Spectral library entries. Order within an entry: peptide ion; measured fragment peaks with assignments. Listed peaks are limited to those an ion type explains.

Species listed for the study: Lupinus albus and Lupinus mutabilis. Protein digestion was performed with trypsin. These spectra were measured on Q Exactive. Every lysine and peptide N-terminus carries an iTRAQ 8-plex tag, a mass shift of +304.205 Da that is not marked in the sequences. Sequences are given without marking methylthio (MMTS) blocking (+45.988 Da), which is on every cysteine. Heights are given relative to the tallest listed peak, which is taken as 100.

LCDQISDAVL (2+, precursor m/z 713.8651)
132.104;5 (y1)
231.173;14 (y2)
274.105;15 (int(SDA))
298.142;6 (int(ISD-H2O))
305.213;11 (tag ion)
316.153;3 (int(ISD))
393.091;4 (int(CDQ))
418.297;26 (b1)
567.294;12 (b2)
682.319;22 (b3)
810.377;100 (b4)
923.463;31 (b5)
1010.496;5 (b6)
1125.522;48 (b7)
1196.558;66 (b8)
Chance of being right: 99%